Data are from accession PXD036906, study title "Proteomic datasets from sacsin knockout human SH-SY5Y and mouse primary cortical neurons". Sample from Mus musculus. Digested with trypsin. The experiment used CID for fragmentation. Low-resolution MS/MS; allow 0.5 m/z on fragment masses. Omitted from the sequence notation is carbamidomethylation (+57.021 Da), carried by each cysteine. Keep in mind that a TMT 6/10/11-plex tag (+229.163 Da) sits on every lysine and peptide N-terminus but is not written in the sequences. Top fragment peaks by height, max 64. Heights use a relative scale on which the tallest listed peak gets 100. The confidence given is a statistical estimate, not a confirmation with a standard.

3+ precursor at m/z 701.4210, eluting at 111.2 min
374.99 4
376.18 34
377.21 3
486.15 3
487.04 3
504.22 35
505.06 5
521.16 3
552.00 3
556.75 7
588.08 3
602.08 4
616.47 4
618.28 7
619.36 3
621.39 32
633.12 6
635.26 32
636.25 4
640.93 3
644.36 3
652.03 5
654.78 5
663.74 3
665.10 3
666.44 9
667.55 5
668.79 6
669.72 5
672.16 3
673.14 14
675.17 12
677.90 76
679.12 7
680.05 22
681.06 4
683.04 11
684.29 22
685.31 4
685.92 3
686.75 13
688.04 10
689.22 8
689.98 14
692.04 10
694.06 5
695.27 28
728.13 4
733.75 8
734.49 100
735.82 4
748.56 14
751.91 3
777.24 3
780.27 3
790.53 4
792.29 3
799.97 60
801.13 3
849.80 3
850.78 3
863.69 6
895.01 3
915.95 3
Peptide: IVVGALQMAEILMQK, strong, 90%
Mods: only the fixed ones | Calculated mass: 2101.2409 Da | Explained intensity: 54% | Protein's organism: Mus musculus | Precursor neutral mass: 2101.241 Da
Explained peaks: 376.18 is y1+ | 377.21 is y1+ M+1 | 504.22 is y2+ | 505.06 is y2+ M+1 | 621.39 is b10++ | 635.26 is y3+ | 636.25 is y3+ M+1 | 677.90 is b11++ | 734.49 is b12++ | 748.56 is y4+ | 799.97 is b13++